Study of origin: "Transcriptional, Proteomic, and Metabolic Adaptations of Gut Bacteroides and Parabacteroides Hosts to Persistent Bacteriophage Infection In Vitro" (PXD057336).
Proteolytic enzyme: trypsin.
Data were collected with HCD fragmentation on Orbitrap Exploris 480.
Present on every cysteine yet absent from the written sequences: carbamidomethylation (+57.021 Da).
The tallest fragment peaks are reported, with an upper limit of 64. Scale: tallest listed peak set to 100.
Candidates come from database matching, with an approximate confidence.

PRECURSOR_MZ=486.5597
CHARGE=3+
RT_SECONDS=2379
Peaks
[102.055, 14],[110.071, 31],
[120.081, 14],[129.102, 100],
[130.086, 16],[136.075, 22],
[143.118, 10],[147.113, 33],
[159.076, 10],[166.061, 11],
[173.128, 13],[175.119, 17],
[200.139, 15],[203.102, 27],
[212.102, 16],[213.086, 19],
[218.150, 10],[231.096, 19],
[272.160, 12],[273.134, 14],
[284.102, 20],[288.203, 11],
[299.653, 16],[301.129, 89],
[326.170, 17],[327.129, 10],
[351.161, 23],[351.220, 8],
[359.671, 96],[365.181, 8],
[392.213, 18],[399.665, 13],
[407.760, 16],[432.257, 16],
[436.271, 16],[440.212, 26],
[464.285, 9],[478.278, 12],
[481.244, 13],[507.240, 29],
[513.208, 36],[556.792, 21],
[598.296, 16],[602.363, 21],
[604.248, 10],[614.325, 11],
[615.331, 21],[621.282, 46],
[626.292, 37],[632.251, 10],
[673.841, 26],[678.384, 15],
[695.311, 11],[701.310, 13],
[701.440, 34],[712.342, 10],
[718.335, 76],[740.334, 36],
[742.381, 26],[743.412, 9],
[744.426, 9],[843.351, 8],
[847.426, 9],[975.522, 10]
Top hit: YHPDLNPNDSSAK [high, 99%]
Formula: C62H92N18O23 | Precursor mass error: -0.7 ppm | Backbone bonds with an ion: 9 of 12 | Neutral mass: 1456.657 Da
Labelled peaks:
  129.102 y1-H2O+
  359.671 y7++
  301.129 b2+
  718.335 y7+
  621.282 y6+
  626.292 b5+
  740.334 b6+
  513.208 b4+
  147.113 y1+
  110.071 immonium H
  507.240 y5+
  440.212 int PDLN
  351.161 y7-NH3++
  136.075 immonium Y
  213.086 int PD
  392.213 y4+
  326.170 int PDL
  130.086 y1-NH3+
  598.296 a5+
  212.102 int NP
  200.139 y2-H2O+
  273.134 a2+
  701.310 y7-NH3+
  218.150 y2+
  327.129 int PND
  159.076 int SA
  712.342 a6+
Probable co-eluting peptide: ISFHKENTASIGR, charge 3, m/z 487.26; its peaks: y1+ 175.119, y4+ 432.257, b6+ 742.381, y8+ 847.426, y9+ 975.522